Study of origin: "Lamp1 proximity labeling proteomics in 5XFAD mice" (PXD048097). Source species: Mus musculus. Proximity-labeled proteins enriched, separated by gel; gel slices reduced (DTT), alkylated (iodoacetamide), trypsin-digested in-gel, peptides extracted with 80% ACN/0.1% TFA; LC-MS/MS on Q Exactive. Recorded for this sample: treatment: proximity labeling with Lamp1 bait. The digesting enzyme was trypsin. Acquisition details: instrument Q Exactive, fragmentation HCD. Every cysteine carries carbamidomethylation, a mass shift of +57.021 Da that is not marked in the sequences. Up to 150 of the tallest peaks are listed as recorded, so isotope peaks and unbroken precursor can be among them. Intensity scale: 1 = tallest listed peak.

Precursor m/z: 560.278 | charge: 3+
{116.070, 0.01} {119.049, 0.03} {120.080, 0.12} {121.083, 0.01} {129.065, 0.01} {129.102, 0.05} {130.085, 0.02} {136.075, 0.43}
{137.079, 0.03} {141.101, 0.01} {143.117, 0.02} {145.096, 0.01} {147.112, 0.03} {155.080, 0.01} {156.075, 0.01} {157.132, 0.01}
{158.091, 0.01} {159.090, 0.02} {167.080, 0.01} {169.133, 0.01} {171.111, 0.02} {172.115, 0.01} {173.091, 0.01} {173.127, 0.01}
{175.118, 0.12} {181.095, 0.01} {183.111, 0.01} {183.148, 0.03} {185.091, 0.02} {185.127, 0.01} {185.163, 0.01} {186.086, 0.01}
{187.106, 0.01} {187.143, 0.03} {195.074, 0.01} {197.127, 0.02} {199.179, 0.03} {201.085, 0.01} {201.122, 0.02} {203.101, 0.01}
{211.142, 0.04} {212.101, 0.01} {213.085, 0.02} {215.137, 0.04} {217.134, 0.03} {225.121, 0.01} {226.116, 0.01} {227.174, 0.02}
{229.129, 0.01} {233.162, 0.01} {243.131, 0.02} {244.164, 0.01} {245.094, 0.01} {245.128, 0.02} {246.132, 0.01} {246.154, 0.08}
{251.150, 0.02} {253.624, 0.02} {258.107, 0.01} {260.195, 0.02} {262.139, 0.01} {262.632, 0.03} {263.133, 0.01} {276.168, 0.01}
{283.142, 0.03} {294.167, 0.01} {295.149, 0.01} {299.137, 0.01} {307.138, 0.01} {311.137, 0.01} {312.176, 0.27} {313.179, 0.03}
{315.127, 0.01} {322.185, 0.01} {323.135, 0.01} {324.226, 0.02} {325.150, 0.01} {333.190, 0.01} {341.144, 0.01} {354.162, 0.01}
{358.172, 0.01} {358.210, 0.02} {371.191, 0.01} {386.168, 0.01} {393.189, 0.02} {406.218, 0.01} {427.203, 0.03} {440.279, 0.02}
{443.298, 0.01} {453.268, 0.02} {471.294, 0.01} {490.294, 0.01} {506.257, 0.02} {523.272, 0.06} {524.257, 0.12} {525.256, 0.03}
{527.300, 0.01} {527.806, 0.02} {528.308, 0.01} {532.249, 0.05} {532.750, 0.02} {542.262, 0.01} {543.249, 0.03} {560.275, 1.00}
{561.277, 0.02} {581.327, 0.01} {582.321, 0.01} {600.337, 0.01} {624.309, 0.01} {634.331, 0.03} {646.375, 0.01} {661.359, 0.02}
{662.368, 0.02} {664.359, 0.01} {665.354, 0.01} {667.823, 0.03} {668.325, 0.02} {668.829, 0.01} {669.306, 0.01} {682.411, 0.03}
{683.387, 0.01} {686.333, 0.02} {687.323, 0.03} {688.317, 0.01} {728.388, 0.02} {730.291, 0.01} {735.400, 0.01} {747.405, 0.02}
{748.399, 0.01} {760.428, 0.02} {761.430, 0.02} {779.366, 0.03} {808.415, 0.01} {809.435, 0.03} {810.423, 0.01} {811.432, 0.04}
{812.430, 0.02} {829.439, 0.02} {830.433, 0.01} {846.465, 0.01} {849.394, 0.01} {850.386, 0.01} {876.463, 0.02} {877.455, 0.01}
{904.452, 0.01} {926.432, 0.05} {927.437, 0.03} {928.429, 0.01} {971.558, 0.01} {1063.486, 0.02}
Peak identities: y1 +R 175.12, y2 +A 246.15, y12++ 624.31, y13++ +S 667.82, y1-NH3 158.09, y2-NH3 229.13, y3-NH3 358.17, b10-H2O 928.43, prec+++ 560.28, y13++ M+1 668.33, y13++ M+2 668.83
First choice: GSLSSLEQGSVTGTEAR (prob. 65%) / ETISALHFCETLTR with an M+1 precursor (prob. 20%)
Another sequence also explains some of the peaks.
Measured neutral mass: 1677.812 Da